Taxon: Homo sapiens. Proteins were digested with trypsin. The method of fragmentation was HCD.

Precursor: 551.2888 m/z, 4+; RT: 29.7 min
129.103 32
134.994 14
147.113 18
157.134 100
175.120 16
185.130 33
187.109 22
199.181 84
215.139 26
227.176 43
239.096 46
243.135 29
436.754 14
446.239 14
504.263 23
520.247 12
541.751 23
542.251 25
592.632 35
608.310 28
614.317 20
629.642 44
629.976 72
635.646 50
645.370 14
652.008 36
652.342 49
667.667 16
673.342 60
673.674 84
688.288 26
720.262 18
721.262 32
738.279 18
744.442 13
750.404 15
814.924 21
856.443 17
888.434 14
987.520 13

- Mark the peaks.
  y1 (147.113), y5 (645.370), y6 (744.442), y7 2+ (436.754), y8 (987.520), y12 2+ (750.404), y13 2+ (814.924), y14 2+ (888.434), y14 3+ (592.632), y15 3+ (635.646), y16 3+ (673.342), b2 (185.130), b10 2+ (608.310), y1-H2O (129.103), y14-CH4SO 2+ (856.443), a2 (157.134), y16 3+ iso1 (673.674)

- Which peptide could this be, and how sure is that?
  ALIEM(+15.99)EKQQQDQVDRNIK (prob. 99%)

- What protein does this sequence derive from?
  Non-POU domain-containing octamer-binding protein (NONO, Q15233), residues 273 to 290.

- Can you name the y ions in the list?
  y1, y5, y6, y7, y8, y12, y13, y14, y15 and y16.

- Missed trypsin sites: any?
  Cleavage was missed after K7 and R15, for a total of 2.

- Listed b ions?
  b2 and b10.